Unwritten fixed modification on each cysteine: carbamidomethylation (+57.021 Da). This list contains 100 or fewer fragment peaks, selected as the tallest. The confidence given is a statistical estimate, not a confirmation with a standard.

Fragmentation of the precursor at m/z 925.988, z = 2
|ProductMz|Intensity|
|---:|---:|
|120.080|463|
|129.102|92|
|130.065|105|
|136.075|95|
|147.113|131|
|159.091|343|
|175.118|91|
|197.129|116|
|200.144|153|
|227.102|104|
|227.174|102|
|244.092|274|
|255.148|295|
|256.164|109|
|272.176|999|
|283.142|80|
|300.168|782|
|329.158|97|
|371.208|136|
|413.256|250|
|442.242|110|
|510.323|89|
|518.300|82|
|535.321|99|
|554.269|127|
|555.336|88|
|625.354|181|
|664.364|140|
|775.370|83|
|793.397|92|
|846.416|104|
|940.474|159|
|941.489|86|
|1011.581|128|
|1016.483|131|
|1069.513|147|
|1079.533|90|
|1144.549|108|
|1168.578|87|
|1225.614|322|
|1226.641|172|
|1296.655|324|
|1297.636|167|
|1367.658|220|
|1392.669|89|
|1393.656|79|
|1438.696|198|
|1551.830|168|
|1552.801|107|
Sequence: WLLAAAGVEFEEQFLK [99%]
Molecular formula: C89H131N19O24; Calculated mass: 1849.9614 Da; Cleavages seen: 12 of 15; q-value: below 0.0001; From protein: Glutathione S-transferase alpha-3 (Gsta3, P04904); Residues: 21-36; Precursor neutral mass: 1849.961 Da
Ions assigned:
120.080: immonium F
129.102: y1-H2O
147.113: y1
159.091: immonium W
227.174: LL internal
256.164: LAA internal
272.176: a2
300.168: b2
413.256: b3
518.300: y4-NH3
535.321: y4
555.336: b5
664.364: y5
793.397: y6
940.474: y7
1069.513: y8
1168.578: y9
1225.614: y10
1296.655: y11
1367.658: y12
1438.696: y13
1551.830: y14

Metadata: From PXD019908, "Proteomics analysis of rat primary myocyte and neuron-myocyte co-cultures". The sample is from Rattus norvegicus. Digestion: trypsin. Spectra were acquired on Q Exactive.